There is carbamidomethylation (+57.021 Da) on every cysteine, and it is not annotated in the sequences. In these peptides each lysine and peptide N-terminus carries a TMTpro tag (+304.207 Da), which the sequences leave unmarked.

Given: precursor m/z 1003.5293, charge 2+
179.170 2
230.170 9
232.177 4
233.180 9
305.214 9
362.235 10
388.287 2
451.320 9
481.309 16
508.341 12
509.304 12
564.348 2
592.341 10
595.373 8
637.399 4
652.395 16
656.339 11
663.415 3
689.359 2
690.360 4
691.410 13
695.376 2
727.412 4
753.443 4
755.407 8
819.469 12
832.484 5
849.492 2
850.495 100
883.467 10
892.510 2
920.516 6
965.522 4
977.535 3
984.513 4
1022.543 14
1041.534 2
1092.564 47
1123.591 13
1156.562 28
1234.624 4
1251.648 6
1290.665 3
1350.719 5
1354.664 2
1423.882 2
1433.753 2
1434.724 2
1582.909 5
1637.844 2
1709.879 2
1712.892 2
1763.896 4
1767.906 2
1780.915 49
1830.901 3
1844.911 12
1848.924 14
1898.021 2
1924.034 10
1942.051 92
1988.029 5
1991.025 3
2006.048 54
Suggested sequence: GFM(ox)VQTGDPTGSGK - 0.99
Formula: C74[13C]14H142N18[15N]4O28S
Mass error: +0.2 ppm
Backbone bonds with an ion: 13 of 13
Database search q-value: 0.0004
Protein: Peptidyl-prolyl cis-trans isomerase (PPIL3, A0A9F2NCD3)
Residues: 48-61
Neutral mass: 2005.044 Da
Residues whose order the peaks leave open: none
Fragment matches:
tag ion: 305.21
b1: 362.24
y1: 451.32
a2: 481.31
y2: 508.34
b2: 509.30
b3-CH4SO: 592.34
y3: 595.37
y4: 652.40
b3: 656.34
b4-CH4SO: 691.41
a4: 727.41
y5: 753.44
b4: 755.41
b5-CH4SO: 819.47
y6-H2O: 832.48
y6: 850.50
b5: 883.47
b6-CH4SO: 920.52
y7: 965.52
b7-CH4SO: 977.54
b6: 984.51
y8: 1022.54
b7: 1041.53
b8-CH4SO: 1092.56
y9: 1123.59
b8: 1156.56
y10-NH3: 1234.62
y10: 1251.65
b10-CH4SO: 1290.67
y11: 1350.72
b10: 1354.66
y12-CH4SO: 1433.75
b12-CH4SO: 1434.72
prec: 2006.05

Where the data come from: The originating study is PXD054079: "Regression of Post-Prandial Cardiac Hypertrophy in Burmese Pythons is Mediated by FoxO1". The sample originates from Python bivittatus. The sample: material: heart ventricle tissue; mixed: pooled feeding timepoints (TMT multiplex). The protease used was trypsin. Tandem mass spectra were obtained on Q Exactive HF-X. The software merged each recognised isotope cluster into one peak at charge 1.